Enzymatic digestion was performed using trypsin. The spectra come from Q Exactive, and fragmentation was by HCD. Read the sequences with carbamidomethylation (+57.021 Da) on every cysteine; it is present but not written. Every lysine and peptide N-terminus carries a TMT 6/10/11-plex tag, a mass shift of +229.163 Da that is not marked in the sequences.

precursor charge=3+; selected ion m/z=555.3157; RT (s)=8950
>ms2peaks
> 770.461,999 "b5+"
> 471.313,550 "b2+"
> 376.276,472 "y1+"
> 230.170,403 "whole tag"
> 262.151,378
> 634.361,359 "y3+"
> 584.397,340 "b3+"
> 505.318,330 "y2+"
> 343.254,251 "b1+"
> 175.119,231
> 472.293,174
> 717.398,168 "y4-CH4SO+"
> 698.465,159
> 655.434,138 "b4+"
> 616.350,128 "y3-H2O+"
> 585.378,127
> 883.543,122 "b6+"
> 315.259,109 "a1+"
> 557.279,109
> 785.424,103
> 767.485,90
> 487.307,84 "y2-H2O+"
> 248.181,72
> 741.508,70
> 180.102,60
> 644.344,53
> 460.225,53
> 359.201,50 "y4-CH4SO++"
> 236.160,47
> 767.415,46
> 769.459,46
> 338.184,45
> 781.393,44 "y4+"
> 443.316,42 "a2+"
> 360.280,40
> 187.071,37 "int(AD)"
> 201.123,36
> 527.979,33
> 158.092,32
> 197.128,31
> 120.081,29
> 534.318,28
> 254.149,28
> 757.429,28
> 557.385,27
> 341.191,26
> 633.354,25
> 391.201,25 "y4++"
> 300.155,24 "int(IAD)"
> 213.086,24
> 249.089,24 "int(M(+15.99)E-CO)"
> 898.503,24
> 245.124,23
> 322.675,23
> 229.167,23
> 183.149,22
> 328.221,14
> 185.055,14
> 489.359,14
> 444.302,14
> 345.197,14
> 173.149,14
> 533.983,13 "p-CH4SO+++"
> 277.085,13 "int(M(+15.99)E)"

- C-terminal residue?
  K, lysine.

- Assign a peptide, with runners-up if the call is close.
  * IQIADLM(+15.99)EEK (99%)